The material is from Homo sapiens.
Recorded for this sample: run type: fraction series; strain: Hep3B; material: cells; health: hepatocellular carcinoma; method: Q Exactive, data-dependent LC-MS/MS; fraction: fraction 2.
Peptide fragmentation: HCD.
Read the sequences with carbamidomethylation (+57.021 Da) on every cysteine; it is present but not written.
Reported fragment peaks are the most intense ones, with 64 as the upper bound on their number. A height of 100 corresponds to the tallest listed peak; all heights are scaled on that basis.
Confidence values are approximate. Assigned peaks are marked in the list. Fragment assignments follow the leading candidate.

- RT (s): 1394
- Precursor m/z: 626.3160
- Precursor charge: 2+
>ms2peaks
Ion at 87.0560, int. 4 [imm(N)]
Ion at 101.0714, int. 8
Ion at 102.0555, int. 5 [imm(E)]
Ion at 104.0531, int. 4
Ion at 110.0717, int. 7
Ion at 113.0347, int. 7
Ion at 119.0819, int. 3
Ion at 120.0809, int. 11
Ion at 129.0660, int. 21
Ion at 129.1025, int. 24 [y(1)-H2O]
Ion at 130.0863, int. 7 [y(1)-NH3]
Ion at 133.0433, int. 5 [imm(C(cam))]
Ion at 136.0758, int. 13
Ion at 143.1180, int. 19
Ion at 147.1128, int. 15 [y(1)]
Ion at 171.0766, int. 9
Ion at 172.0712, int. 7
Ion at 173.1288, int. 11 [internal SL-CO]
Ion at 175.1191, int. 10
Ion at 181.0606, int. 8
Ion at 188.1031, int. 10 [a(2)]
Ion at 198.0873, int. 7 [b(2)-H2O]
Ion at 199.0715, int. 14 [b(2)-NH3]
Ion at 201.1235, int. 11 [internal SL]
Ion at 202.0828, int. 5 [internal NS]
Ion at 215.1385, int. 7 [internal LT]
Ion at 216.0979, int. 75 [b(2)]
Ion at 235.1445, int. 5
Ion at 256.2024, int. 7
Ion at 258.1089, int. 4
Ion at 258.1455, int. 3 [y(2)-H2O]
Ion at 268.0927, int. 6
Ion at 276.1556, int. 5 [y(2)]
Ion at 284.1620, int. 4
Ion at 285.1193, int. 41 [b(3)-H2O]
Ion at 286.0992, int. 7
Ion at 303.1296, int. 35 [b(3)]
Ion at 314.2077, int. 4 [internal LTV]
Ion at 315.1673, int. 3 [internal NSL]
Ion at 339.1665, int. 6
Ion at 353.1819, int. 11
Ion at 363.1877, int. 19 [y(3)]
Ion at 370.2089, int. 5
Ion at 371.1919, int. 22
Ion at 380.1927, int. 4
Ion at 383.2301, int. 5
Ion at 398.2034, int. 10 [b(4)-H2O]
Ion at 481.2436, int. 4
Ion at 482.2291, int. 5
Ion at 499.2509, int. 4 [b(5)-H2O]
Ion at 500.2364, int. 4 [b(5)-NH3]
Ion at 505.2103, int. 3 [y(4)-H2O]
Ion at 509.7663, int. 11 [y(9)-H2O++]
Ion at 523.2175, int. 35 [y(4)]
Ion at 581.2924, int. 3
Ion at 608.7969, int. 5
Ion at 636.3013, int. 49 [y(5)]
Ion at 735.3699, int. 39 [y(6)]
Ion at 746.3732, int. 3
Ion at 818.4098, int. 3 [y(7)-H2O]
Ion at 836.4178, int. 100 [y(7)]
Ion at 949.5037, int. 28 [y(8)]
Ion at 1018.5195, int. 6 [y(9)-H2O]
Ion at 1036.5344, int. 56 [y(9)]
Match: TNSLTVLCSEK
Confidence in the match: very high
Monoisotopic mass: 1250.6177 Da
Share of listed intensity explained: 74%
From protein: Eukaryotic translation initiation factor 3 subunit J (EIF3J, O75822)
Protein's organism: Homo sapiens